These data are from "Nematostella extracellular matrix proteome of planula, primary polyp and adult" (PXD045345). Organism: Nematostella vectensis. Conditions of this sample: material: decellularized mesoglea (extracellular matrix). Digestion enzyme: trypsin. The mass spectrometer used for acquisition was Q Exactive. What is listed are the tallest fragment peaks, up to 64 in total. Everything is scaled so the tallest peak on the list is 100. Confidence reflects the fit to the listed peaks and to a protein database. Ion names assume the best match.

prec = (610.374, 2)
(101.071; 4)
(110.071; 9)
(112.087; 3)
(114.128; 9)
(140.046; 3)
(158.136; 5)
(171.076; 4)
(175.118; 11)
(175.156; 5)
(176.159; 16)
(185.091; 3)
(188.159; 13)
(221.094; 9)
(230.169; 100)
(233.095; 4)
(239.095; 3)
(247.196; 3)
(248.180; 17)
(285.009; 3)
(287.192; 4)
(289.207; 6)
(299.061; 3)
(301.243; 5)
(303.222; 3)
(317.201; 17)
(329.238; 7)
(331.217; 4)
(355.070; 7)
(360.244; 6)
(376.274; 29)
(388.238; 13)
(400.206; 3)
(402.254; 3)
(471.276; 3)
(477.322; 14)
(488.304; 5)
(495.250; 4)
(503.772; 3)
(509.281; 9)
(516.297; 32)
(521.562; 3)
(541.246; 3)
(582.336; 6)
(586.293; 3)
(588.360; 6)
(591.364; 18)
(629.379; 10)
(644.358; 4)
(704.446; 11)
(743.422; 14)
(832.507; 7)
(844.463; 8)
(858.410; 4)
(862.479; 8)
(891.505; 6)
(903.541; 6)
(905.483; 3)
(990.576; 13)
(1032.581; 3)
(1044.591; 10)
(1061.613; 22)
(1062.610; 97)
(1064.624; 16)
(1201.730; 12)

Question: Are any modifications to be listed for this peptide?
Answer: Yes, this peptide carries a TMT 6/10/11-plex tag on the N-terminus and a TMT 6/10/11-plex tag on K7.

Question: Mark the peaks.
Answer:
imm(Q)	101.07
tag ion	230.17
a1	289.21
b1	317.20
a2	360.24
y1	376.27
b2	388.24
y2	477.32
a3	488.30
b3	516.30
y3	591.36
b4	629.38
y4	704.45
b5	743.42
y5	832.51
b6	844.46
y6	903.54

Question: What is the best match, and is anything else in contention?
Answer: (tmt)-SAQINTK(tmt)
Confidence: 99%

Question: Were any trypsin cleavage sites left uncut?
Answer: Missed cleavages: none.

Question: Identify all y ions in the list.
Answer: y1, y2, y3, y4, y5 and y6.

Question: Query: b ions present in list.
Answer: b1, b2, b3, b4, b5 and b6.